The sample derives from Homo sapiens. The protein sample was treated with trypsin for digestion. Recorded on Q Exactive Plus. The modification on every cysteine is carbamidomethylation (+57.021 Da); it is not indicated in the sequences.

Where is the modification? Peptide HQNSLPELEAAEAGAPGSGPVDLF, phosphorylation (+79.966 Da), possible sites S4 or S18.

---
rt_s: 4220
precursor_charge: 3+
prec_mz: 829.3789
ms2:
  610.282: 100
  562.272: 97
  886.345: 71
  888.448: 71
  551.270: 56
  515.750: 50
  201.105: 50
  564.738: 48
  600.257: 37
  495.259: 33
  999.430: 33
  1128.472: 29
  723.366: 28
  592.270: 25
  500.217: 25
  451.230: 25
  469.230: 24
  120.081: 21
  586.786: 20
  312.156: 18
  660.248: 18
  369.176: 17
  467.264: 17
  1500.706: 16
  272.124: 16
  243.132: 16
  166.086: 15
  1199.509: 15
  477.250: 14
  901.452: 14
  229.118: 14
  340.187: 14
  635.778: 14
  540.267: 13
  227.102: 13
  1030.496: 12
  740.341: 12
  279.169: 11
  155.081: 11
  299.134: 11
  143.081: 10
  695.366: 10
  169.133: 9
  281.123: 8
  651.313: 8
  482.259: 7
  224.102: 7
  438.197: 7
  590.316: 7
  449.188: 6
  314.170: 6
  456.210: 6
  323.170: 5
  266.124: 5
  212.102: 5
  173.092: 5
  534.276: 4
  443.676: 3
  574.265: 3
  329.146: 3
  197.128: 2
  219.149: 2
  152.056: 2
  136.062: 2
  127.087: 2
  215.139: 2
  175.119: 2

With the modification at S4, the peptide reads HQNS[Phospho]LPELEAAEAGAPGSGPVDLF. The ion evidence from b9^2+ at 564.738, b7 at 886.345 and y9 at 888.448 matches a modified S4 and not a modification on S18.

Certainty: high, 99%
Peaks accounted for: 166.086 y1; 279.169 y2; 590.316 y5; 888.448 y9; 266.124 b2; 660.248 b5; 886.345 b7; 443.676 b7^2+; 999.430 b8; 500.217 b8^2+; 1128.472 b9; 564.738 b9^2+; 1199.509 b10; 600.257 b10^2+; 635.778 b11^2+; 449.188 b4-H3PO4; 562.272 b5-H3PO4; 901.452 b8-H3PO4; 451.230 b8-H3PO4^2+; 1030.496 b9-H3PO4; 515.750 b9-H3PO4^2+; 551.270 b10-H3PO4^2+; 586.786 b11-H3PO4^2+; 651.313 b12-H3PO4^2+; 1500.706 b15-H3PO4; 127.087 internal PG-CO; 143.081 internal AA; 155.081 internal PG; 169.133 internal PV-CO; 197.128 internal PV; 215.139 internal EL-CO; 227.102 internal PE; 229.118 internal DL; 243.132 internal EL; 272.124 internal EAA; 299.134 internal PGSG; 312.156 internal PVD; 314.170 internal LEA; 329.146 internal AEAG; 340.187 internal LPE; 369.176 internal GPVD; 469.230 internal PELE; 495.259 internal PGSGPV; 540.267 internal PELEA; 120.081 immonium F